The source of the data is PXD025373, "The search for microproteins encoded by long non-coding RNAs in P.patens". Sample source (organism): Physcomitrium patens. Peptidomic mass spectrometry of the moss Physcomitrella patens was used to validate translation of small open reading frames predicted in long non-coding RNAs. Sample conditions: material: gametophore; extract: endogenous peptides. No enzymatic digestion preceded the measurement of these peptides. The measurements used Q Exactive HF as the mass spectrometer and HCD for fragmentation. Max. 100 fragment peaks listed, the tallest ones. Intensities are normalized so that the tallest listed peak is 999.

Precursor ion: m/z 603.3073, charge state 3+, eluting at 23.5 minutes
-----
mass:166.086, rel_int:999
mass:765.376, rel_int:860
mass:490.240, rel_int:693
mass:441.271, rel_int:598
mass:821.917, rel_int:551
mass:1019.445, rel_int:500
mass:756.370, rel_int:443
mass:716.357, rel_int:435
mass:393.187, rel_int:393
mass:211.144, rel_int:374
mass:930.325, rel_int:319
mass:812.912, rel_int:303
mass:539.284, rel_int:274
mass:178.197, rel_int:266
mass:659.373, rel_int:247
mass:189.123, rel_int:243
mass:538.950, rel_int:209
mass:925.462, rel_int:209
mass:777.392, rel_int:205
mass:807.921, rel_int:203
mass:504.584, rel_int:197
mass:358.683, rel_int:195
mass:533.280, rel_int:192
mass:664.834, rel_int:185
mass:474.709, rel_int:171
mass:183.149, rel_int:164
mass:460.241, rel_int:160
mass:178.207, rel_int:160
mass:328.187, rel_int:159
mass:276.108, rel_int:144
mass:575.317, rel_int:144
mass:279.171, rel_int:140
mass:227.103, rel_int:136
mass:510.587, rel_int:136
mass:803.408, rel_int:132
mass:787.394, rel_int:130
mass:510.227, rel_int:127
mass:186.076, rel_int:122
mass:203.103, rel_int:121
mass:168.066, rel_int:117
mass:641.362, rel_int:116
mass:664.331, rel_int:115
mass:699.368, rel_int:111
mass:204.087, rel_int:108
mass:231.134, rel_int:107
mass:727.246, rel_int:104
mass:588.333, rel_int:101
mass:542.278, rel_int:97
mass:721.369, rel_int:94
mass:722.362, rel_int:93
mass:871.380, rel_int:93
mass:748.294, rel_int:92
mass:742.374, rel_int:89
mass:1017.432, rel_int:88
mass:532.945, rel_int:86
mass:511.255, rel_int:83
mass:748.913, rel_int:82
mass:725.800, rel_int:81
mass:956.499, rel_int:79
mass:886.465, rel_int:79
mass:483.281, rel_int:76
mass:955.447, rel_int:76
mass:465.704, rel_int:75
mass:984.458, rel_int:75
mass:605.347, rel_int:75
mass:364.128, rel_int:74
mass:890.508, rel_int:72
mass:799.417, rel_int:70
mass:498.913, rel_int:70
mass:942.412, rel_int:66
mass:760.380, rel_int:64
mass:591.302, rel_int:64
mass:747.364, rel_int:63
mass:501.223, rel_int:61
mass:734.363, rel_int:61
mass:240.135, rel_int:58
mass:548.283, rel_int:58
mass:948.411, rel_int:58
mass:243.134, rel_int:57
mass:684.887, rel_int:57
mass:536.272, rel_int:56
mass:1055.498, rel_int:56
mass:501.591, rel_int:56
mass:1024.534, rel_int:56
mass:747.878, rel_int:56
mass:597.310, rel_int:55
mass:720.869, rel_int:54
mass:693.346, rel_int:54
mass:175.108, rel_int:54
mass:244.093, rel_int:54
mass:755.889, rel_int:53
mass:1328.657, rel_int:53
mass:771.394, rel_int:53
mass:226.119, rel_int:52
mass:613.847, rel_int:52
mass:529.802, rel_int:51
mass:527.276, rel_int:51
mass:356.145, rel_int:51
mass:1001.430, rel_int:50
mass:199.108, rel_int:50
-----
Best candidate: TTKEKAPEAKDEGGSLF 99%
Intensity explained: 30%; Backbone bonds with an ion: 9 of 16; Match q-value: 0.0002; From protein: Uncharacterized protein (LOC112281818, A9TGT5); Protein positions: 92-108; Species: Physcomitrium patens
Matched peaks: 166.086 y(1), 175.108 a(2), 203.103 b(2), 244.093 int EGG, 279.171 y(2), 460.241 b(4), 588.333 b(5), 591.302 b(11)-H2O 2+, 597.310 precursor-H2O 3+, 641.362 b(6)-H2O, 659.373 b(6), 664.834 b(12) 2+, 693.346 b(13) 2+, 756.370 b(15)-H2O 2+, 765.376 b(15) 2+, 803.408 y(15) 2+, 812.912 b(16)-H2O 2+, 821.917 b(16) 2+, 956.499 b(9), 1328.657 b(12)